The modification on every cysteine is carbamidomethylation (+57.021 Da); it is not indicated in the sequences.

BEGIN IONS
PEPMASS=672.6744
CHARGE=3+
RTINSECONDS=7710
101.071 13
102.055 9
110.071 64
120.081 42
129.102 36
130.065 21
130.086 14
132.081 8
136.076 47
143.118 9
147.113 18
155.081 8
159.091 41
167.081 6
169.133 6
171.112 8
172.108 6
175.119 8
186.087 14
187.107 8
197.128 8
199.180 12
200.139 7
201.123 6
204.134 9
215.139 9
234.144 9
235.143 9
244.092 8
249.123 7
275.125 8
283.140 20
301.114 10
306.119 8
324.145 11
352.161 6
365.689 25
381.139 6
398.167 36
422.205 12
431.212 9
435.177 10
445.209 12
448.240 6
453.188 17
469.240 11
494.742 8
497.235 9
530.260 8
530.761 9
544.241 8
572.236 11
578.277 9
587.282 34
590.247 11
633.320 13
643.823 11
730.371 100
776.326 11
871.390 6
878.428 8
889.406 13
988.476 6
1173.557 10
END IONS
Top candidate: EWHHWLVANIPGQDVSK
Reliability: 99%
PTMs: none
Formula: C93H134N26O25
Theoretical neutral mass: 2015.0013 Da
Bonds covered: 12 of 16
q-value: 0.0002
From protein: Bm3952, isoform b (Bm1_41005, A0A0H5SCA5)
Location: 126-142
Taxon: Brugia malayi
Neutral mass: 2015.001 Da
Stretches of unproven order: E1-H3, G12-Q13, D14-V15
Fragment annotation:
- 101.071: immonium Q
- 102.055: a1
- 110.071: immonium H
- 129.102: y1-H2O
- 130.086: y1-NH3
- 143.118: internal VA-CO
- 147.113: y1
- 155.081: internal PG
- 159.091: immonium W
- 171.112: internal VA
- 186.087: internal AN
- 187.107: internal VS
- 234.144: y2
- 244.092: internal QD
- 275.125: internal HH
- 283.140: internal PGQ
- 301.114: internal GQD
- 324.145: internal WH
- 365.689: y7++
- 398.167: internal PGQD
- 431.212: y4-NH3
- 435.177: b3-H2O
- 445.209: b6++
- 448.240: y4
- 453.188: b3
- 494.742: b7++
- 497.235: internal PGQDV
- 530.260: b8++
- 530.761: b8++ 13C
- 572.236: b4-H2O
- 578.277: b9-H2O++
- 587.282: b9++
- 590.247: b4
- 633.320: y6
- 643.823: b10++
- 730.371: y7
- 776.326: b5
- 871.390: b6-H2O
- 889.406: b6
- 988.476: b7
- 1173.557: b9

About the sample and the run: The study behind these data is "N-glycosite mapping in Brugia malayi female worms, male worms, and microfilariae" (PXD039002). The sample comes from Brugia malayi. Sample conditions: material: microfilariae; time: microfilariae; treatment: PNGase F deglycosylation in 18O water; extract: total tryptic peptides (no enrichment). Enzyme: trypsin. How were the spectra acquired? On Q Exactive, using HCD.